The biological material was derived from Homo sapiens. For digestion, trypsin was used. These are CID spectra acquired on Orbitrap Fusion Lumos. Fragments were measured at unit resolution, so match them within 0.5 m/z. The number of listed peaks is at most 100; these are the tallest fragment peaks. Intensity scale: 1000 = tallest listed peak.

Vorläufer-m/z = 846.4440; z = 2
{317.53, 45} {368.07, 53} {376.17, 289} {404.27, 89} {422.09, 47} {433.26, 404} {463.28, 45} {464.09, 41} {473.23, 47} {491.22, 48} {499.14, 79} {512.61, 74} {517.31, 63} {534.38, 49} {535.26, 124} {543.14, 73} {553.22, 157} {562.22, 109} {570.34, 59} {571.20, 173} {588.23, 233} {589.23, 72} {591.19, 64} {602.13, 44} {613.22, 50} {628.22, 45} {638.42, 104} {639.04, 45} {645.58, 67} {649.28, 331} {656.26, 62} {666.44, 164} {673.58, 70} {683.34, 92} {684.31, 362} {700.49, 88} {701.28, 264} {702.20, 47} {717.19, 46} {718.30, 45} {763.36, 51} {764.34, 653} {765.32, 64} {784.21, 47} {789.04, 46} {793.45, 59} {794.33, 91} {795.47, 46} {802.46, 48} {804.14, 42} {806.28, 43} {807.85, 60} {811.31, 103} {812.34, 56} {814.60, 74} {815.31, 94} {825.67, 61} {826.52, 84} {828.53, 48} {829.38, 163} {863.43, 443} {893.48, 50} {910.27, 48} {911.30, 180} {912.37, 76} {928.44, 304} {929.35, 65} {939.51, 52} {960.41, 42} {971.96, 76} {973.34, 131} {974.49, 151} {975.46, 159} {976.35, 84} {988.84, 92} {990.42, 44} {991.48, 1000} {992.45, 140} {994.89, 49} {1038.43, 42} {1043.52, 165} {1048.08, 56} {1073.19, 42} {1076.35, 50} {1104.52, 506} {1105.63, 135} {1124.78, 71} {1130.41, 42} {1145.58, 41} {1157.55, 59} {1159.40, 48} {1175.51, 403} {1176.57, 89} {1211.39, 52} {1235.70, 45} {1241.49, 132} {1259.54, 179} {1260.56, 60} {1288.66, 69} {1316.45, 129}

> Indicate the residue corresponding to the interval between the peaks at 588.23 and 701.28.
Taking the difference yields 113.05, in agreement with leucine or isoleucine (L/I), residue mass 113.08.

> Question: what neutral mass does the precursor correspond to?
The calculation (m/z − 1.00728) × 2 returns 1690.873 Da.

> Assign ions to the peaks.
{"y1": 376.17, "y2": 433.26, "y3": 562.22, "y4": 649.28, "y5": 764.34, "y6": 863.43, "y7": 991.48, "y8": 1104.52, "y8++": 553.22, "y9": 1175.51, "y10": 1288.66, "b4": 404.27, "b5": 517.31, "b6": 588.23, "b7": 701.28, "b8": 829.38, "b9": 928.44, "b10": 1043.52, "b11": 1130.41, "b12": 1259.54, "b13": 1316.45, "y7-NH3": 974.49, "y9-H2O": 1157.55, "b5-H2O": 499.14, "b6-NH3": 571.20, "b7-H2O": 683.34, "b7-NH3": 684.31, "b8-H2O": 811.31, "b12-H2O": 1241.49, "b6 isotope": 589.23, "b7 isotope": 702.20, "y5 isotope": 765.32, "b9 isotope": 929.35, "y7 isotope": 992.45, "y8 isotope": 1105.63, "y9 isotope": 1176.57, "b12 isotope": 1260.56}

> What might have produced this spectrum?
MSNALAIQVDSEGK[+229.1629], secure